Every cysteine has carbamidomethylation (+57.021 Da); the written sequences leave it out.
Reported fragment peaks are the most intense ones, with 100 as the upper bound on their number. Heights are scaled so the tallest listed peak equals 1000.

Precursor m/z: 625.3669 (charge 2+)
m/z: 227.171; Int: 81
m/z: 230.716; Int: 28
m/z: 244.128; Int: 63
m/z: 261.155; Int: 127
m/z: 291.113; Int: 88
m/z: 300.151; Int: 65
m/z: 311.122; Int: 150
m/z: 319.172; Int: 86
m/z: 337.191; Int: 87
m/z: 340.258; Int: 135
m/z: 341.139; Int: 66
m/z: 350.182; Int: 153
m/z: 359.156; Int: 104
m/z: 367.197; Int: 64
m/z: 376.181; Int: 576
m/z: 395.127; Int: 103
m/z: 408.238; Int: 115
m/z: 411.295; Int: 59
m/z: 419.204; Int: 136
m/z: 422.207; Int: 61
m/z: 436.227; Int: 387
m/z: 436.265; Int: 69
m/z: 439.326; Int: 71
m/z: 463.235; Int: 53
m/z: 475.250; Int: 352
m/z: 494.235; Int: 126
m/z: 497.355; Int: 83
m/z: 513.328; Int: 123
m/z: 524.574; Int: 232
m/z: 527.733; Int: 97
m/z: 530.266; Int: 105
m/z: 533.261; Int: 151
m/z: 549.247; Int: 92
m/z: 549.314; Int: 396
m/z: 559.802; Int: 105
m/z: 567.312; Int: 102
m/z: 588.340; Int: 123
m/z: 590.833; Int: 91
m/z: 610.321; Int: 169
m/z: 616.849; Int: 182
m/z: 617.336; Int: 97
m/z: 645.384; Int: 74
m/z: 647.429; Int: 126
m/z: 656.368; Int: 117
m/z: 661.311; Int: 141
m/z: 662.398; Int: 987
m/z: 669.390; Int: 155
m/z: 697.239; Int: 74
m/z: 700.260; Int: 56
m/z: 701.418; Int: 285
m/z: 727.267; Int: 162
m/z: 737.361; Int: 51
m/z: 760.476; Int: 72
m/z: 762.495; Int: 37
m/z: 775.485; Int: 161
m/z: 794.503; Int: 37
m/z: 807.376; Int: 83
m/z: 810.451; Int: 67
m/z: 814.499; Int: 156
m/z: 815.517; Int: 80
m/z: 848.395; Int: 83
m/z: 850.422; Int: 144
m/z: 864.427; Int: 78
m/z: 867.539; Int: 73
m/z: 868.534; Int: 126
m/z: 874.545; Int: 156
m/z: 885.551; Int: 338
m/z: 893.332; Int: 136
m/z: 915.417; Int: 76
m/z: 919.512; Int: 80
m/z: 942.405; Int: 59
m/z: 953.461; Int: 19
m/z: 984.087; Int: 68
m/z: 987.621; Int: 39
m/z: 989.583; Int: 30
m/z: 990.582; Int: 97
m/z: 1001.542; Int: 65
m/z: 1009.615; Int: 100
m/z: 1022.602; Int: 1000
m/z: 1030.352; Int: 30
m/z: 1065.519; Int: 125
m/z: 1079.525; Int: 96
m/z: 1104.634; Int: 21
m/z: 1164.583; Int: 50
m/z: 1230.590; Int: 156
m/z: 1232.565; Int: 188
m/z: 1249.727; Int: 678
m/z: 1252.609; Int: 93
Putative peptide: NLHALILVN(+0.98)NK (0.95)
Mods: deamidation on N9
Monoisotopic mass: 1248.7190 Da
Error: +0.2 ppm
Backbone bonds with an ion: 8 of 10
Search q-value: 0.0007
Species: Homo sapiens
Residues whose order the peaks leave open: N1-L2, N10-K11
Annotation: 261.16 y2; 376.18 y3; 475.25 y4; 588.34 y5; 701.42 y6; 814.50 y7; 885.55 y8; 1022.60 y9; 436.23 b4; 549.31 b5; 662.40 b6; 775.49 b7; 874.55 b8; 989.58 b9; 244.13 y2-NH3; 359.16 y3-NH3; 419.20 b4-NH3; 645.38 b6-NH3; 408.24 a4; 616.85 parent-NH3++; 1249.73 parent; 340.26 internal LIL; 411.30 internal ALIL; 439.33 internal LILV

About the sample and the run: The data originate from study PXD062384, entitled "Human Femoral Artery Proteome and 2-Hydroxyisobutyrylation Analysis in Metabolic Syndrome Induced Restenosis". Sample from Homo sapiens. The enzyme used for digestion was trypsin. Mass spectrometer used: timsTOF Pro. Processing: isotope clusters collapsed and converted to charge 1; other peaks left as measured.